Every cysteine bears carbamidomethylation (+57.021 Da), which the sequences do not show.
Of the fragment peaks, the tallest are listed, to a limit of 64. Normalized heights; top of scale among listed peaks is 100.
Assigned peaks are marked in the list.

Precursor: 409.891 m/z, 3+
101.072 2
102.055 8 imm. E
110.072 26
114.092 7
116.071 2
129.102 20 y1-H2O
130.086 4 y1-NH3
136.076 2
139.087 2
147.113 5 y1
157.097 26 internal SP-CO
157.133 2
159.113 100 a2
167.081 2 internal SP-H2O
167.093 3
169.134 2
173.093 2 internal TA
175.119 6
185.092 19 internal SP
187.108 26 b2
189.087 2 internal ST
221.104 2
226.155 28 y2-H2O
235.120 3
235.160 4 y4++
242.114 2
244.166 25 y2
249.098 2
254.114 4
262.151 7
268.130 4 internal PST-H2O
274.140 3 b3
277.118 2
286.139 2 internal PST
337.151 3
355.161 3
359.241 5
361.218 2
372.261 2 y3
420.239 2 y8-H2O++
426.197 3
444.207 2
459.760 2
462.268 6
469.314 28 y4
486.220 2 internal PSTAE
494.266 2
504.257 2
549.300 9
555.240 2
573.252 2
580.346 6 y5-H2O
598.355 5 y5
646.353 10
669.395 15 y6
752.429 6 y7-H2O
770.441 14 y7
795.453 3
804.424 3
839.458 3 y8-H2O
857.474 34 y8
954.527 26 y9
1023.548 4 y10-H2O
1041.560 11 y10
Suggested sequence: SVSPSTAEPKPK - firm
Mods: none; Monoisotopic mass: 1226.6507 Da; Matched intensity: 76%; Species: Trypanosoma brucei; Measured neutral mass: 1226.651 Da; Order taken from the database: S1-V2

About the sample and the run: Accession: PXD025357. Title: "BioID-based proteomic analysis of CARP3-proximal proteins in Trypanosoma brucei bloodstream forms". Sample source (organism): Trypanosoma brucei. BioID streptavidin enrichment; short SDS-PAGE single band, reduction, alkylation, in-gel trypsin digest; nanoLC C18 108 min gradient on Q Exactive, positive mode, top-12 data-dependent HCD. Sample conditions: material: cells; time: bloodstream form. Protease: trypsin. Run on Q Exactive. Charge deconvolution was applied to those fragments whose charge was readable.